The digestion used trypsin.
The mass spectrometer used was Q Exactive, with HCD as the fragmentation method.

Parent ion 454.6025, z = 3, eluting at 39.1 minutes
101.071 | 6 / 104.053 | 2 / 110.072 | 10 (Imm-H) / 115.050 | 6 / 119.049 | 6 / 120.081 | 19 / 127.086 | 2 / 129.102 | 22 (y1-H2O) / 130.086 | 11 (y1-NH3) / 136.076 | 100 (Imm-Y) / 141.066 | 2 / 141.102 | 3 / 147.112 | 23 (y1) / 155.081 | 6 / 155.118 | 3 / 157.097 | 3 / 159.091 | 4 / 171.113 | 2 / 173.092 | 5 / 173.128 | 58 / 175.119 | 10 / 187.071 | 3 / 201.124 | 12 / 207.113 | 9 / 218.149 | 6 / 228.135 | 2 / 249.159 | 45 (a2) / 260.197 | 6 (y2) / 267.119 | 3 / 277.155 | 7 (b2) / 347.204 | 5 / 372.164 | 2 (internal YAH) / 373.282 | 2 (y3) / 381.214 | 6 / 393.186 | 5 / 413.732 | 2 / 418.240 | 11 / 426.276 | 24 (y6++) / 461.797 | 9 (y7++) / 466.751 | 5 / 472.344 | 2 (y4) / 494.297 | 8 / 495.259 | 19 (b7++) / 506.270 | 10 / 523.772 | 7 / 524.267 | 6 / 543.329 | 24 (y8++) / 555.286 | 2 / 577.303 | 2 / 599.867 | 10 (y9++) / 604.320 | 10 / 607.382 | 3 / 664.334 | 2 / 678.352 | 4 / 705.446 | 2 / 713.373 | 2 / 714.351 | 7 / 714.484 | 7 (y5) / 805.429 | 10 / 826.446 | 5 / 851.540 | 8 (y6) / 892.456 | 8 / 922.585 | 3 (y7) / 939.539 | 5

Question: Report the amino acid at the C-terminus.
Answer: Lysine, symbol K.

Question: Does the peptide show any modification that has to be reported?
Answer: Yep: a diglycine remnant of ubiquitin on K6.

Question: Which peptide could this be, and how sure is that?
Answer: YIYAHK(gg)VLLK (prob. 0.99)

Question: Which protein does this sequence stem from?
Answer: RCC1 and BTB domain-containing protein 2 (Rcbtb2, Q99LJ7), residues 404 to 413.

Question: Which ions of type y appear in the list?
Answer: y1, y2, y3, y4, y5, y6, y7, y8 and y9.

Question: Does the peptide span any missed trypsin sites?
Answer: None were missed.

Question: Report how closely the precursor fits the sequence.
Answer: Computed m/z 454.6028, giving -0.8 ppm error.